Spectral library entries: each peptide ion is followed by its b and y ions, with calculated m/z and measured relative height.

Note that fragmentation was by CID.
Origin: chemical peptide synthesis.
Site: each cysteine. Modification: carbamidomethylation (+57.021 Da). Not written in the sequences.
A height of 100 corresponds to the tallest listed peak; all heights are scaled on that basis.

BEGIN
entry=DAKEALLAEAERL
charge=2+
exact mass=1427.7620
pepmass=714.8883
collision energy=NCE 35
688.362 100 (y6)
801.446 81 (y7)
657.375 80 (y12 2+)
649.341 73 (b12 2+)
985.568 67 (y9)
1114.610 56 (y10)
621.856 53 (y11 2+)
914.531 48 (y8)
617.325 43 (y5)
741.414 35 (b7)
628.330 32 (b6)
488.283 30 (y4)
812.451 21 (b8)
444.209 18 (b4)
941.494 15 (b9)
515.246 14 (b5)
417.246 10 (y3)
288.203 8 (y2)
1141.573 8 (b11)
1012.531 7 (b10)
315.166 5 (b3)
END

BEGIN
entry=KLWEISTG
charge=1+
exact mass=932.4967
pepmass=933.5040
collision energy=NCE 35
670.392 100 (b5)
858.472 64 (b7)
757.424 43 (b6)
557.308 18 (b4)
692.325 14 (y6)
428.266 12 (b3)
805.409 8 (y7)
377.203 2 (y4)
506.246 2 (y5)
END

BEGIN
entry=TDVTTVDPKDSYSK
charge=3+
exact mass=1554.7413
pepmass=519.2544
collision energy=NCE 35
670.341 100 (y12 2+)
412.711 59 (y7 2+)
620.806 59 (y11 2+)
570.283 18 (y10 2+)
217.082 12 (b2)
727.854 10 (y13 2+)
732.341 7 (b7)
316.150 5 (b3)
417.198 3 (b4)
470.225 3 (y8 2+)
661.809 3 (b12 2+)
484.240 2 (y4)
599.267 2 (y5)
824.415 2 (y7)
END

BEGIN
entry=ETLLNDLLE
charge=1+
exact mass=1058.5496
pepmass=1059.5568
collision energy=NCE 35
912.504 100 (b8)
799.420 54 (b7)
686.336 16 (b6)
829.467 12 (y7)
716.383 11 (y6)
603.298 8 (y5)
571.309 4 (b5)
457.266 3 (b4)
344.182 1 (b3)
END